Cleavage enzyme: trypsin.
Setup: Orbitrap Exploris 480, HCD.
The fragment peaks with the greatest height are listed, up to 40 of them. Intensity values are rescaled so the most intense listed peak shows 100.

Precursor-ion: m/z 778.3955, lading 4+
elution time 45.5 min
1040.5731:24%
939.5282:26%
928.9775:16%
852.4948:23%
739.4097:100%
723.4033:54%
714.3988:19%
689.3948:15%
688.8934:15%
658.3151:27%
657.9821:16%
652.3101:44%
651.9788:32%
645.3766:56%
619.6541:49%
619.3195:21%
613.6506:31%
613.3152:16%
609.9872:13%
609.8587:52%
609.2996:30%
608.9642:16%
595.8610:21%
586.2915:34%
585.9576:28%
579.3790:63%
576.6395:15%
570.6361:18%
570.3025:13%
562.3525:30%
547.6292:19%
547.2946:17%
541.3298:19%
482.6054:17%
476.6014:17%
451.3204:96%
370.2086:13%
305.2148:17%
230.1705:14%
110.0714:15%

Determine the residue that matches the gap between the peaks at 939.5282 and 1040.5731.
Subtraction gives 101.0449, which matches the residue mass of threonine (T) (101.0477).

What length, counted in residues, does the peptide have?
20 residues in total.

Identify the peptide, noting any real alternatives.
(tmtpro)-K(tmtpro)SEAGHASS(ph)PDSEVTSLC(cam)QK(tmtpro), high, 95%

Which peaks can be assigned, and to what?
451.3204 y1+ | 579.3790 y2+ | 739.4097 y3+ | 370.2086 y3++ | 852.4948 y4+ | 939.5282 y5+ | 1040.5731 y6+ | 541.3298 b5++ | 609.8587 b6++ | 645.3766 b7++ | 688.8934 b8++ | 585.9576 b11+++ | 657.9821 b13+++ | 562.3525 y2-NH3+ | 723.4033 b9-H3PO4++ | 110.0714 imm H | 305.2148 tag ion | 586.2915 b11+++ M+1 | 658.3151 b13+++ M+1 | 689.3948 b8++ M+1

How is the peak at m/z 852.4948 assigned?
The peak at m/z 852.4948 comes from y4+, that is, the last 4 residues (LCQK), charge 1+.

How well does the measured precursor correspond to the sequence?
We calculate m/z 778.3966, so the error is -1.4 ppm.

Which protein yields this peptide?
Zinc finger CCHC domain-containing protein 8 (ZCCHC8, Q6NZY4), residues 590 to 609.

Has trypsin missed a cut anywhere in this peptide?
Cleavage was missed after K1, for a total of 1.